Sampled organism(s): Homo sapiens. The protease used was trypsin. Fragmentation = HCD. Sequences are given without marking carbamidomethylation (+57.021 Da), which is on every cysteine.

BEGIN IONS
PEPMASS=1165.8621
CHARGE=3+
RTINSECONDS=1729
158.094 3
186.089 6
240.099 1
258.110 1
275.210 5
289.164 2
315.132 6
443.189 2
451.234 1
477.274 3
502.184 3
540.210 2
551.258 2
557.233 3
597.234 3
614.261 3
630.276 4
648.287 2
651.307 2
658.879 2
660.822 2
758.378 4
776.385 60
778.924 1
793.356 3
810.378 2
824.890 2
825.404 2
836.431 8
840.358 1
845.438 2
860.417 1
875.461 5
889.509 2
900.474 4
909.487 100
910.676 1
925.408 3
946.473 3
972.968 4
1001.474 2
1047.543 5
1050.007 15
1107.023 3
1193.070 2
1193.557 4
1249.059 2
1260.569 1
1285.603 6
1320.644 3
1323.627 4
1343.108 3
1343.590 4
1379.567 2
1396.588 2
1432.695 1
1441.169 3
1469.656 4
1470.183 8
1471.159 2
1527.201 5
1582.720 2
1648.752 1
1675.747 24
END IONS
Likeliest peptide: NAEQNGPVDGQGDNPGPQAAEQGTDTAVPSDSDKK as its M+1 isotope (prob. 70%); else NAEQNGPVDGQ(deam)GDNPGPQAAEQGTDTAVPSDSDKK (prob. 15%); else NAEQNGPVDGQGDN(deam)PGPQAAEQGTDTAVPSDSDKK (prob. 5%)
Ions assigned, assuming the first: 275.210 (y2); 477.274 (y4); 776.385 (y7); 875.461 (y8); 946.473 (y9); 1047.543 (y10); 1320.644 (y13); 660.822 (y13++); 1648.752 (y16); 824.890 (y16++); 860.417 (y17++); 972.968 (y19++); 1001.474 (y20++); 1050.007 (y21++); 1107.023 (y22++); 1193.070 (y24++); 1285.603 (y26++); 1343.108 (y27++); 1441.169 (y29++); 1469.656 (y30++); 186.089 (b2); 315.132 (b3); 443.189 (b4); 557.233 (b5); 614.261 (b6); 810.378 (b8); 925.408 (b9); 1396.588 (b14); 758.378 (y7-H2O); 540.210 (b5-NH3); 597.234 (b6-NH3); 793.356 (b8-NH3); 1379.567 (b14-NH3); 158.094 (a2); 240.099 (int. EQ-H2O); 258.110 (int. EQ); 451.234 (int. PGPQA); 502.184 (int. PSDSD); 630.276 (int. PSDSDK)